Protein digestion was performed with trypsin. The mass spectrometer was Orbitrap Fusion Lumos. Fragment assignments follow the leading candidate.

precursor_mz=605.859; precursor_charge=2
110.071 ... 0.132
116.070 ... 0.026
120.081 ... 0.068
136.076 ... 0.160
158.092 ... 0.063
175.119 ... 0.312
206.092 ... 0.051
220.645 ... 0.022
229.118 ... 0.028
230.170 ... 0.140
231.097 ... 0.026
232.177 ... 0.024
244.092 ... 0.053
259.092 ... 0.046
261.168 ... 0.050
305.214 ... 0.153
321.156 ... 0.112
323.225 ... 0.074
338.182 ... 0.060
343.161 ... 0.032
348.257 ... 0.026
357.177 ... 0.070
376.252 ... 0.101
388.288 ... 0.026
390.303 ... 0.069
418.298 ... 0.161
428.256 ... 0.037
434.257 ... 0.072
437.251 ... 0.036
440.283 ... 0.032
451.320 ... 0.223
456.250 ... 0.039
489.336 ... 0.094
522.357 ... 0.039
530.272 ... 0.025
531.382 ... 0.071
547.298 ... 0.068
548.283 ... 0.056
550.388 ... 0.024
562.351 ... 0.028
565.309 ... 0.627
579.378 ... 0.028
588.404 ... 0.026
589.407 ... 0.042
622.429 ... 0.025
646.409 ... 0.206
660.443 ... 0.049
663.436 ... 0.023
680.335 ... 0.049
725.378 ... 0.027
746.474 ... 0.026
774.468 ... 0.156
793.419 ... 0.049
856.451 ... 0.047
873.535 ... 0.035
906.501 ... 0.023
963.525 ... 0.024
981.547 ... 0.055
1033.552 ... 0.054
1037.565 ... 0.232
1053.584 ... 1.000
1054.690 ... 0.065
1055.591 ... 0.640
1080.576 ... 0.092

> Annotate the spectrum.
565.31,y4
175.12,y1
646.41,b3
418.30,b1
136.08,Y immonium
774.47,b4
305.21,intact tag
321.16,y2-NH3
531.38,b2
357.18,int. IDQ
390.30,a1
547.30,y4-H2O
158.09,y1-NH3
338.18,y2
548.28,y4-NH3
680.34,y5
793.42,y6
437.25,y3
873.54,b5
343.16,int. DQV
746.47,a4

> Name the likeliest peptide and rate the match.
[TMTpro]-IIDQVYR, probability 99%